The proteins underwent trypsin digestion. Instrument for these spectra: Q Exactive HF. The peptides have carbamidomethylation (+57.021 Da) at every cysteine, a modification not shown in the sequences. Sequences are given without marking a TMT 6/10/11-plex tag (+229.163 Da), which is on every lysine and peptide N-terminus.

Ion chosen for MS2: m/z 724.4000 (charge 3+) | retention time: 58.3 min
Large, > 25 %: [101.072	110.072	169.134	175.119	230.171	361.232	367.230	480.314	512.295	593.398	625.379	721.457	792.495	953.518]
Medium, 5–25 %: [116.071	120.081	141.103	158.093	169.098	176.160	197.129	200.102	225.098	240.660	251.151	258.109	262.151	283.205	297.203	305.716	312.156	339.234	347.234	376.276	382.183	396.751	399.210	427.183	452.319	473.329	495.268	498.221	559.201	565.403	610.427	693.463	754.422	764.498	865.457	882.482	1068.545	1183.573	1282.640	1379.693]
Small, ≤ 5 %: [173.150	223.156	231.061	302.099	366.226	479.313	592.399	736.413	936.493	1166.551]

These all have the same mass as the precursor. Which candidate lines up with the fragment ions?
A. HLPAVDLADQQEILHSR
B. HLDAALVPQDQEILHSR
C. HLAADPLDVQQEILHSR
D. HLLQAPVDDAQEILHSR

Candidate D. Looking at matched b and y ions, we get 10 for A, 10 for B, 10 for C and 21 for D.

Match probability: 0.99
Peak annotations: b2 480.31; b1 367.23; b3 593.40; b4 721.46; cleaved tag 230.17; imm. H 110.07; b5 792.50; b4++ 361.23; internal-PV-CO 169.13; imm. Q 101.07; y8 953.52; y1 175.12; y4 512.30; y5 625.38; y3 399.21; y10 1183.57; internal-PVDD 427.18; y6 754.42; internal-PVD 312.16; y2 262.15; y9 1068.55; a1 339.23; y7 882.48; internal-LH 251.15; internal-PV 197.13; y3-NH3 382.18; b5++ 396.75; y12 1379.69; a2 452.32; a4 693.46; y7-NH3 865.46; b2++ 240.66; y11 1282.64; a3 565.40; b3++ 297.20; internal-PVDDA 498.22; a5 764.50; internal-QA 200.10; internal-HS 225.10; internal-QE 258.11; internal-AP 169.10; y4-NH3 495.27; y1-NH3 158.09; internal-AP-CO 141.10; y10-NH3 1166.55; internal-DD 231.06; y6-H2O 736.41; internal-LH-CO 223.16; y8-NH3 936.49; internal-DDA 302.10